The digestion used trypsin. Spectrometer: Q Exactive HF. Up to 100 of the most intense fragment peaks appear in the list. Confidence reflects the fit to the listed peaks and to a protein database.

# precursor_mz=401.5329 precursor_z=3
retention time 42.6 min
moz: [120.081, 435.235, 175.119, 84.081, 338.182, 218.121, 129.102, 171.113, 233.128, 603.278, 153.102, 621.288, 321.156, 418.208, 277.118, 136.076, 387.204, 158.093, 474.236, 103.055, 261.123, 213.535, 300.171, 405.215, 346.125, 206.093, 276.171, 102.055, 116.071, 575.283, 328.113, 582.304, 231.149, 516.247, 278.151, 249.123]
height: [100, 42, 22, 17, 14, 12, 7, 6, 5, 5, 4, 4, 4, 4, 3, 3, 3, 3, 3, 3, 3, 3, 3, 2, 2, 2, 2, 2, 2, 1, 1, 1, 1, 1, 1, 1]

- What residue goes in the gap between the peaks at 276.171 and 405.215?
  Peak-to-peak difference 129.044; matches glutamate (E), residue mass 129.043.

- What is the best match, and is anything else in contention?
  1) KFEESFPYR	0.99

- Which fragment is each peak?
  * 84.081 = imm. K-NH3
* 102.055 = imm. E
* 120.081 = imm. F
* 136.076 = imm. Y
* 158.093 = y1-NH3+
* 175.119 = y1+
* 218.121 = y3++
* 233.128 = int(PY-CO)
* 249.123 = int(FE-CO)
* 261.123 = int(PY)
* 276.171 = b2+
* 277.118 = int(FE)
* 321.156 = y2-NH3+
* 328.113 = int(EES-H2O)
* 338.182 = y2+
* 346.125 = int(EES)
* 387.204 = b3-H2O+
* 405.215 = b3+
* 418.208 = y3-NH3+
* 435.235 = y3+
* 516.247 = b4-H2O+
* 582.304 = y4+
* 603.278 = b5-H2O+
* 621.288 = b5+

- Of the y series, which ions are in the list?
  y1, y2, y3 and y4.

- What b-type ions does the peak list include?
  b2, b3 and b5.

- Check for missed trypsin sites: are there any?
  1, namely after K1.

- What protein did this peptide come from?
  Uncharacterized protein (DPMN_031324, A0A9D4RH80), residues 869 to 877.